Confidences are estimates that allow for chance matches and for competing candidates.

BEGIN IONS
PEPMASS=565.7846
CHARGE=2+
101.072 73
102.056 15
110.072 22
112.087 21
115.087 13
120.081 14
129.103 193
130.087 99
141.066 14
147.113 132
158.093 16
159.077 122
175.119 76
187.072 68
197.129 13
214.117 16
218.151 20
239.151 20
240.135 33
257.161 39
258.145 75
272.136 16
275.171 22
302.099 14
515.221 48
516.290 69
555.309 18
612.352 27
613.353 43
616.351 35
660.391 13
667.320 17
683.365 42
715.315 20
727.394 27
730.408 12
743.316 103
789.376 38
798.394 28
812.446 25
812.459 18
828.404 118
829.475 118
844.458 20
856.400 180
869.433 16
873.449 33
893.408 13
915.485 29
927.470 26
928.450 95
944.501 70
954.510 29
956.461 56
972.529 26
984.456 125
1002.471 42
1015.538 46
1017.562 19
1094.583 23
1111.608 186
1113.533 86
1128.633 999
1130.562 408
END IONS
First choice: DADGRPMLQK
Conf.: 99%
Alternatives: none found
Modified residues: none
Error: -0.3 ppm
Matched intensity: 49%
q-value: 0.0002
Protein match: Ubiquitin-like 1-activating enzyme E1A (Tb09.211.3610, Q38DE8)
Location: 234-243
Species: Trypanosoma brucei
Observed mass: 1129.555 Da
Order not shown by the fragments: G4-R5, P6-M7
Annotation:
147.113: y1
275.171: y2
616.351: y5
829.475: y7
944.501: y8
1015.538: y9
187.072: b2
302.099: b3
515.221: b5
743.316: b7
856.400: b8
984.456: b9
129.103: y1-18
130.087: y1-17
257.161: y2-18
258.145: y2-17
812.446: y7-17
927.470: y8-17
159.077: a2
828.404: a8
956.461: a9
1130.562: p
101.072: imm Q
112.087: imm R-17

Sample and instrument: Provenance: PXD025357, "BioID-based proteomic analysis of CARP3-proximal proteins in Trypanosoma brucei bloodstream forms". The sample analysed here came from Trypanosoma brucei. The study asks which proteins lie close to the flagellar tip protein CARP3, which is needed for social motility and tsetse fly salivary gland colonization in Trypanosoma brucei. Protein cleavage by trypsin. The experiment used Q Exactive as its mass spectrometer. The peak lists were processed by MaxQuant, which moves fragments of known charge to their 1+ m/z.